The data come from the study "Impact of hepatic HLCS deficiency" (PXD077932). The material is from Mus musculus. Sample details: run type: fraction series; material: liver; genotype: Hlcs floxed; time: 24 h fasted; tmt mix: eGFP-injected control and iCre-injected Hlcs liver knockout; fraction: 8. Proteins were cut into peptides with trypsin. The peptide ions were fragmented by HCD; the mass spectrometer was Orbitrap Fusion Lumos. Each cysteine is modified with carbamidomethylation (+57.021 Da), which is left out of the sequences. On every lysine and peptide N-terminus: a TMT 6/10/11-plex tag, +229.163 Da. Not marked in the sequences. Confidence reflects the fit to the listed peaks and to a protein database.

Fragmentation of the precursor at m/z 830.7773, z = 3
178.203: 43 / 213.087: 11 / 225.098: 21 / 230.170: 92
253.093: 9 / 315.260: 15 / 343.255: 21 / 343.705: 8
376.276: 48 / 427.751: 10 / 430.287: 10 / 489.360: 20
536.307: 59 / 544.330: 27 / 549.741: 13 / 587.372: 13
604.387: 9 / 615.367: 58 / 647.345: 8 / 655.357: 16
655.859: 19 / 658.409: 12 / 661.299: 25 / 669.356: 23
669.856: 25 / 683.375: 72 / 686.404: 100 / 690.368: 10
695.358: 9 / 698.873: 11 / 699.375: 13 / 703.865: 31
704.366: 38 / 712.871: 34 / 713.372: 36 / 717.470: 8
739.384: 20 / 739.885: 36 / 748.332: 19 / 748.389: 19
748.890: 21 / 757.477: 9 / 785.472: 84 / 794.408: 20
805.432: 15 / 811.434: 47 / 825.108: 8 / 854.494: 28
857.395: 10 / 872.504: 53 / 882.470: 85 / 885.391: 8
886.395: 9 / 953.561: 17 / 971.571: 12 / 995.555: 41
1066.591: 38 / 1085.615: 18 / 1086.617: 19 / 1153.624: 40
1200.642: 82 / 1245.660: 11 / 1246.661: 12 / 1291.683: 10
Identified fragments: 376.276 y1 +K, 536.307 y2 +C, 683.375 y3 +F, 811.434 y4 +Q, 882.470 y5 +A, 995.555 y6 +L, 1066.591 y7 +A, 1153.624 y8 +S, 343.255 b1 +I, 430.287 b2 +S, 544.330 b3 +N, 615.367 b4 +A, 686.404 b5 +A, 785.472 b6 +V, 872.504 b7 +S, 971.571 b8 +V, 1085.615 b9 +N, 1200.642 b10 +D, 669.356 b11^2 +H, 712.871 b12^2 +S, 748.389 b13^2 +A, 794.408 y4-17, 854.494 b7-18, 953.561 b8-18, 703.865 b12-18^2, 739.384 b13-18^2, 315.260 a1, 587.372 a4, 658.409 a5, 757.477 a6, 825.108 prec-17^3, 1245.660 prec^2, 225.098 internal HS, 253.093 internal DH, 230.170 intact tag, 669.856 b11^2+i, 704.366 b12-18^2+i, 713.372 b12^2+i, 748.890 b13^2+i, 1086.617 b9+i
Matches:
#1 ISNAAVSVNDHSALAQFCK - 99%
Modified residues: only the fixed ones
Monoisotopic mass: 2489.3102 Da
Error: -0.1 ppm
Matched intensity: 80%
Bonds covered: 18 of 18
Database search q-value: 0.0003
Protein match: Trifunctional purine biosynthetic protein adenosine-3 (Gart, Q64737)
Protein positions: 45-63
Observed mass: 2489.310 Da
Likely co-fragmented peptide: DGSGDSHPDFPEDADIDLK (3+), giving 489.360 y2, 604.387 y3, 661.299 b5, 717.470 y4, 748.332 b6, 885.391 b7